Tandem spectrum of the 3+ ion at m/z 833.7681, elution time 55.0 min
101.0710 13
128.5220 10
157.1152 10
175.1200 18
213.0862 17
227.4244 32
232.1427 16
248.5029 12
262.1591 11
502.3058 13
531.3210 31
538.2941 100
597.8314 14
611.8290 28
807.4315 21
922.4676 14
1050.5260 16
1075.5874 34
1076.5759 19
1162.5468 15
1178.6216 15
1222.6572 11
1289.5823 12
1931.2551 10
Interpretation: [iTRAQ8plex]-SRPFAPDFVQQDFESLVGR
Chance of being right: 90%
Other candidates: -
Modified residues: an iTRAQ 8-plex tag on the N-terminus | Formula: C106[13C]7H171N30[15N]O33 | Intensity explained: 65% | Residues the ladder does not order: S1-D7, V9-Q10, F13-E14, S15-V17
Assignments:
mz,ion
101.0710,Imm-Q
175.1200,y1
213.0862,int PD
232.1427,y2
531.3210,y5
538.2941,b7^2
611.8290,b8^2
807.4315,y7
922.4676,y8
1050.5260,y9
1075.5874,b7
1222.6572,b8

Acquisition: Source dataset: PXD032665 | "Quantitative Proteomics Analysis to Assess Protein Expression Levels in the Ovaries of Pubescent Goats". Organism of origin: Capra hircus. The digesting enzyme was trypsin. The instrument was Q Exactive HF.